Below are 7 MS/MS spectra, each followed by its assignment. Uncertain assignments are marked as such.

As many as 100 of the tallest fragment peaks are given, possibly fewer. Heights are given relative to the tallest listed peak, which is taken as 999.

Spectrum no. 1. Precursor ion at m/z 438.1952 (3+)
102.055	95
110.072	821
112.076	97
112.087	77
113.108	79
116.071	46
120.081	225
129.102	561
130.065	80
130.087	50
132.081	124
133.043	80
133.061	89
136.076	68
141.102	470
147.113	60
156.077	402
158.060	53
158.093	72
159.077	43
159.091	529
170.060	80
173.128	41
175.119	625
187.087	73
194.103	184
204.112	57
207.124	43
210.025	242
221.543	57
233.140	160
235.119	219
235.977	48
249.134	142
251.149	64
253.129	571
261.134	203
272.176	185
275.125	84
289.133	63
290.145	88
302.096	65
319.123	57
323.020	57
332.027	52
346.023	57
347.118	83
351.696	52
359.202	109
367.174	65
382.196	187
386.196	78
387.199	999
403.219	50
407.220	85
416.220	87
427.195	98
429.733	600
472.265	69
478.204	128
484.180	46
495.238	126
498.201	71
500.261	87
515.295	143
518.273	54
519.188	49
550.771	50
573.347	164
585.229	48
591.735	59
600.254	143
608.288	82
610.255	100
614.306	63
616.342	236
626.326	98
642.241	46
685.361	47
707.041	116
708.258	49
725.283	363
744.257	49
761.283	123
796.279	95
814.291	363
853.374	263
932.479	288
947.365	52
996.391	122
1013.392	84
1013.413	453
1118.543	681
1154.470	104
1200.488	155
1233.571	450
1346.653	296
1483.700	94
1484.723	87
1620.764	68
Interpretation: IWC[Carbamidomethyl]KDDQNPH
How sure: 0.99
Chemical formula: C56H81N17O18S
Calculated monoisotopic mass: 1311.5666 Da
Mass error: -2.2 ppm
Intensity explained: 30%
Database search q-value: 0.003
Neutral mass: 1311.564 Da
Specificity: one end was not made by the enzyme
Residues whose order the peaks leave open: none
Peak identities:
110.072	H immonium
253.129	y2
159.091	W immonium
1013.413	y8
156.077	y1
725.283	y6
853.374	y7
235.119	y2-18
272.176	a2
600.254	y9(2+)
478.204	y4-17
495.238	y4
996.391	y8-17
610.255	y5
427.195	y7(2+)
133.043	C(cam) immonium
498.201	y8-18(2+)
367.174	y3
591.735	y9-17(2+)
708.258	y6-17
519.188	int C[Carbamidomethyl]KDD

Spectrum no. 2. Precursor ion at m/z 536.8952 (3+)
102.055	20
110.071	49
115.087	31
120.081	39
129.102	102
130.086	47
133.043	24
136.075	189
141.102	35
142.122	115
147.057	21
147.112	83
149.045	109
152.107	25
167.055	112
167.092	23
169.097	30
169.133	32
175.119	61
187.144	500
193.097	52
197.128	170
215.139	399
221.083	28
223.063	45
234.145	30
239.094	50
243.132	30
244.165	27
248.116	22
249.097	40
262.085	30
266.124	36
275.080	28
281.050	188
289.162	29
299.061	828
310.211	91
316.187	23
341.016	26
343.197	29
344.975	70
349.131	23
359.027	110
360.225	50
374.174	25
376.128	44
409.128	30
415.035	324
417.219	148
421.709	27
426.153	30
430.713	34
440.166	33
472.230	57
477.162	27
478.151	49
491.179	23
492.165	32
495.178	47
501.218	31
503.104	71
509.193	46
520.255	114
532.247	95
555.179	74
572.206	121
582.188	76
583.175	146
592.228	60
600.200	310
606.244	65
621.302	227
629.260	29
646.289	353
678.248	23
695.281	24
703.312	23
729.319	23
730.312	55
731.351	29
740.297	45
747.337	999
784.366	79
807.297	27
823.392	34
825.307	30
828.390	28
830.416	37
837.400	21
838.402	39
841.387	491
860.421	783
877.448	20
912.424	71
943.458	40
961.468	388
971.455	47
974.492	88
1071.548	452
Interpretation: QHC[Propionamide]C[Carbamidomethyl]PAGYTC[Carbamidomethyl]NVK
How sure: 0.90
Chemical formula: C65H101N21O21S3
Calculated monoisotopic mass: 1607.6643 Da
Mass error: -0.3 ppm
Intensity explained: 23%
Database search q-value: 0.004
Neutral mass: 1607.664 Da
Residues whose order the peaks leave open: Q1-H2, N11-V12
Peak identities:
841.387	y7
600.200	b4
621.302	y5
136.075	Y immonium
583.175	b4-17
572.206	a4
520.255	y4
129.102	y1-18
147.112	y1
784.366	y6
582.188	b4-18
912.424	y8
360.225	y3
110.071	H immonium
130.086	y1-17
376.128	int TC[Carbamidomethyl]N
249.097	b2-17
266.124	b2
440.166	b3
825.307	b7
343.197	y3-17
807.297	b7-18
133.043	C(cam) immonium
349.131	b5(2+)
248.116	b2-18

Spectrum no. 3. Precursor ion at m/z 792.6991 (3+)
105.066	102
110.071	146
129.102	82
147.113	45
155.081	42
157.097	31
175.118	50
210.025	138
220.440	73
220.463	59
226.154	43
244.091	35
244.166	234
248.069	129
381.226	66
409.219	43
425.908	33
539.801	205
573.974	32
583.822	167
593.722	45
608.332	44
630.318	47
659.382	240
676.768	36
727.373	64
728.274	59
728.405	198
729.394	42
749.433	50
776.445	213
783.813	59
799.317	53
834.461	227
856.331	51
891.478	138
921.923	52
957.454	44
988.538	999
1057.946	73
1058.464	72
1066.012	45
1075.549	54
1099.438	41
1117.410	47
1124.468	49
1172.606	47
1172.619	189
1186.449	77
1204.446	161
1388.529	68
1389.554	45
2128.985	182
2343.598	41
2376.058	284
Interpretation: SC[Carbamidomethyl]SQAGHAGSSSSPSPGPPMKHPK
How sure: 0.99
Chemical formula: C97H154N32O34S2
Calculated monoisotopic mass: 2375.0747 Da
Mass error: +0.3 ppm
Intensity explained: 64%
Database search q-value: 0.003
Neutral mass: 2375.075 Da
Residues whose order the peaks leave open: S1-C2, S3-Q4, A5-H7, P18-K21
Peak identities:
988.538	y9
2376.058	prec
244.166	y2
834.461	y7
1172.619	y11
2128.985	y22
1204.446	b13
110.071	H immonium
891.478	y8
248.069	b2
129.102	y1-18
1186.449	b13-18
1057.946	b22-18(2+)
1058.464	b22-17(2+)
1388.529	b15
381.226	y3
728.274	b7
1075.549	y10
799.317	b8
856.331	b9
1117.410	b12
630.318	y12(2+)
593.722	b13-18(2+)
147.113	y1
957.454	y20(2+)
409.219	y7-17(2+)
226.154	y2-18
155.081	int PG
1099.438	b12-18

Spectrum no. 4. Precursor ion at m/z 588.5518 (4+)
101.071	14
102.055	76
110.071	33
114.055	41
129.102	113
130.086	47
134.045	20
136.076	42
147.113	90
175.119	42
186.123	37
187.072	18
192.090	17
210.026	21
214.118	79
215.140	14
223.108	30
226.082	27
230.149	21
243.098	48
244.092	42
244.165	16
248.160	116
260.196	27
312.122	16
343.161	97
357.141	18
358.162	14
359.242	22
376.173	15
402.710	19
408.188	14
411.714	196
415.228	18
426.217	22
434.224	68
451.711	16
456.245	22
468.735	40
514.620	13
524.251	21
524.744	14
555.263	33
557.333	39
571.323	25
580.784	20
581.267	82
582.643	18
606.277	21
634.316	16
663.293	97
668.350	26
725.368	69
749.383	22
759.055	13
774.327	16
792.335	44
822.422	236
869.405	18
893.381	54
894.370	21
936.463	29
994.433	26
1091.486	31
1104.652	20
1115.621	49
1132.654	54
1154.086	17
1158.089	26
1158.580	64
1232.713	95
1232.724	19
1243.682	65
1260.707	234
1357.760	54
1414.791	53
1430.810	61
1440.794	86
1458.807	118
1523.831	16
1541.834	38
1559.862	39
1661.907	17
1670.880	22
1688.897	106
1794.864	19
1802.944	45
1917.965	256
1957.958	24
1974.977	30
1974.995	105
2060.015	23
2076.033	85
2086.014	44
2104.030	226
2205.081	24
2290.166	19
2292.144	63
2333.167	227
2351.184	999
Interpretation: RPFRPRPPQQPTTEGGDGETK
How sure: 0.99
Chemical formula: C100H159N33O33
Calculated monoisotopic mass: 2350.1778 Da
Mass error: +0.1 ppm
Intensity explained: 63%
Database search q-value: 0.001
Neutral mass: 2350.178 Da
Residues whose order the peaks leave open: R1-R4, P5-Q9
Peak identities:
2351.184	prec
1917.965	b17
1260.707	b10
2104.030	b19
1458.807	b12
248.160	y2
129.102	y1-18
1688.897	b14
1974.995	b18
663.293	y7
1232.713	a10
147.113	y1
1440.794	b12-18
2076.033	a19
102.055	E immonium
434.224	y4
1243.682	b10-17
1430.810	a12
893.381	y9
1132.654	b9
1357.760	b11
1115.621	b9-17
130.086	y1-17
1802.944	b16
792.335	y8
2086.014	b19-18
244.092	int EGG
1559.862	b13
557.333	b4
1541.834	b13-18
1091.486	y11
226.082	int EGG-18
994.433	y10
2205.081	b20
1957.958	b18-17
1670.880	b14-18
230.149	y2-18
606.277	y6
1104.652	a9
1794.864	y17
582.643	b15(3+)
774.327	y8-18
101.071	Q immonium

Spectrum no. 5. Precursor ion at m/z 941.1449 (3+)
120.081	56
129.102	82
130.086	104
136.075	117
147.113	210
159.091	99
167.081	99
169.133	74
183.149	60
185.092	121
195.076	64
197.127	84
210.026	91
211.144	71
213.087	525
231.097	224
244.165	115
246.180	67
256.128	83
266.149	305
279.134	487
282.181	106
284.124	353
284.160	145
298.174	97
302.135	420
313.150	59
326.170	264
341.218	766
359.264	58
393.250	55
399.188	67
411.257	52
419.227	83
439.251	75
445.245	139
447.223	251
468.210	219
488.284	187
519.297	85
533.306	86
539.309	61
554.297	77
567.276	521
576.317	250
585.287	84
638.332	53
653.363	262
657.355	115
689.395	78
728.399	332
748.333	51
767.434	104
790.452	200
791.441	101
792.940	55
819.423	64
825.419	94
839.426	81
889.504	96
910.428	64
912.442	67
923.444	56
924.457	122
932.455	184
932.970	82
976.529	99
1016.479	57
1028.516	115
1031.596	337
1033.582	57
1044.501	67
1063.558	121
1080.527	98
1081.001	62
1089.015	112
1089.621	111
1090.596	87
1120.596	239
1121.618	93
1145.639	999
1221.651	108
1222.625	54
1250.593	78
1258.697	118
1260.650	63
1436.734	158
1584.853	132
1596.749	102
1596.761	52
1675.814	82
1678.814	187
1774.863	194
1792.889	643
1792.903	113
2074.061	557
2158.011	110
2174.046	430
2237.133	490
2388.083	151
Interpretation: [Formyl]-TTAPSVYPLAPVC[Carbamidomethyl]GGTTGSSVTLGC[Carbamidomethyl]LVK
How sure: 0.85
Chemical formula: C122H201N31O41S2
Calculated monoisotopic mass: 2820.4038 Da
Mass error: +3.2 ppm
Intensity explained: 52%
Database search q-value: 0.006
Neutral mass: 2820.413 Da
Residues whose order the peaks leave open: T1-T2, S5-V6, P8-L9, P11-V12, G14-T16, G18-S20
Peak identities:
1792.889	y18
2074.061	y21
213.087	b2-18
567.276	b6-18
2237.133	y22
302.135	b3
284.124	b3-18
266.149	int PSV-18
447.223	int PSVY
576.317	y5
1120.596	y11
231.097	b2
468.210	b5-18
147.113	y1
790.452	y7
1774.863	y18-18
1678.814	y17-17
932.455	y19(2+)
1436.734	y15
284.160	int PSV
445.245	int YPLA
185.092	int PS
136.075	Y immonium
657.355	int PSVYPL
1028.516	y21-18(2+)
1221.651	y12
282.181	int PLA
130.086	y1-17
167.081	int PS-18
889.504	y8
519.297	y4
197.127	int PV
585.287	b6
256.128	int APS
129.102	y1-18
839.426	y17-18(2+)
689.395	y6
169.133	int PV-28
211.144	int PL
246.180	y2
399.188	b4
1260.650	y25(2+)
183.149	int PL-28
359.264	y3
638.332	int PLAPVC[Carbamidomethyl]
1596.761	y16

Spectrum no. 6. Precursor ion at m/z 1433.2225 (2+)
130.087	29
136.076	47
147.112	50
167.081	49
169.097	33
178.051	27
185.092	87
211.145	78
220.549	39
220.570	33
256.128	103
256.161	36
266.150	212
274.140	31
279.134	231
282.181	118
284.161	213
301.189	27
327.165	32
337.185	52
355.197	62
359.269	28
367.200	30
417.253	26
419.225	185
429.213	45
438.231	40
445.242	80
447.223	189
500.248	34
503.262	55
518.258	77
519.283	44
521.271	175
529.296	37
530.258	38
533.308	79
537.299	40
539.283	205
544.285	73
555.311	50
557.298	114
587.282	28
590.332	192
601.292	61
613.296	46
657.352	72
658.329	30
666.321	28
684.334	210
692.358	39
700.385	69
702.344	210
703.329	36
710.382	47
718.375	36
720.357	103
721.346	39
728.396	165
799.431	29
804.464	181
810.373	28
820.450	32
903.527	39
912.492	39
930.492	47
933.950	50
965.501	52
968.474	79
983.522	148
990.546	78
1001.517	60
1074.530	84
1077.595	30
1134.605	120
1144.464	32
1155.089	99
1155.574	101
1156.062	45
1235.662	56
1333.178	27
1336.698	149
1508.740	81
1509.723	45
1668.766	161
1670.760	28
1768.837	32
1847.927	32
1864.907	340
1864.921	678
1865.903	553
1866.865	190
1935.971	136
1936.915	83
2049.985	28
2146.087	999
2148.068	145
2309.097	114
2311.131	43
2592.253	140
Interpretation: TTAPSVYPLAPVC[Carbamidomethyl]GDTTGSSVTLGC[Propionamide]LVK
How sure: 0.90
Chemical formula: C124H205N31O42S2
Calculated monoisotopic mass: 2864.4300 Da
Mass error: +0.2 ppm
Intensity explained: 55%
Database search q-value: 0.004
Neutral mass: 2864.430 Da
Residues whose order the peaks leave open: T1-A3, P4-V6, P8-L9, P11-V12, G14-D15, T22-L23, L26-V27
Peak identities:
2146.087	y21
1864.921	y18
284.161	int PSV
266.150	int PSV-18
702.344	b7-18
539.283	b6-18
590.332	y5
447.223	int PSVY
804.464	y7
1668.766	y16
1336.698	y13
983.522	b10-18
1935.971	y19
1134.605	y11
282.181	int PLA
557.298	b6
256.128	b3-18
720.357	b7
1155.089	y22(2+)
185.092	b2-18
1508.740	y15
445.242	int YPLA
533.308	y4
968.474	y19(2+)
211.145	int PL
990.546	y9
355.197	int APSV
1001.517	b10
1235.662	y12
147.112	y1
930.492	b9
136.076	Y immonium
903.527	y8
692.358	a7
912.492	b9-18
529.296	a6
169.097	int AP
274.140	b3
1077.595	y10
130.087	y1-17
359.269	y3

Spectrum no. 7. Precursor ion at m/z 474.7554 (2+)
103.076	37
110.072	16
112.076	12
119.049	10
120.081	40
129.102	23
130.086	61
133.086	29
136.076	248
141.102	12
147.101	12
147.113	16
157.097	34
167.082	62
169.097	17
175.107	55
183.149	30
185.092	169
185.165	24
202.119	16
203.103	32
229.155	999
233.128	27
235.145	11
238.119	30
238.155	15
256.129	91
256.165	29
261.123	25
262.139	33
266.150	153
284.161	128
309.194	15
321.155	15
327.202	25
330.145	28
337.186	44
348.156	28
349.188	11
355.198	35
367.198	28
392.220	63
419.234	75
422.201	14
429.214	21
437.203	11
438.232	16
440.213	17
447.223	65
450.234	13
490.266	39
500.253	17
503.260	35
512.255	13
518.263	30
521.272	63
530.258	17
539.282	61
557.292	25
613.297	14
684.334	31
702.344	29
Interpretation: TTAPSVYPL
How sure: 0.35
Neutral mass: 947.496 Da
Peak identities:
229.155	y2
136.076	Y immonium
185.092	b2-18
266.150	int PSV-18
284.161	int PSV
256.129	b3-18
447.223	int PSVY
392.220	y3
539.282	b6-18
175.107	a2
355.198	int APSV
203.103	b2
702.344	b7-18
233.128	int YP-28
261.123	int YP
557.292	b6
169.097	int AP
440.213	b5-18
141.102	int AP-28

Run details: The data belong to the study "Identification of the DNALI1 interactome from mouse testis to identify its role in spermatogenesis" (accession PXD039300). The material is from Mus musculus. Sample conditions: material: testis; genotype: wild type; treatment: anti-DNALI1 immunoprecipitation; extract: anti-DNALI1 immunoprecipitate; method: Orbitrap Fusion HCD DDA. Proteolytic enzyme: trypsin. Where isotope peaks gave a fragment's charge, it was converted to its singly charged m/z.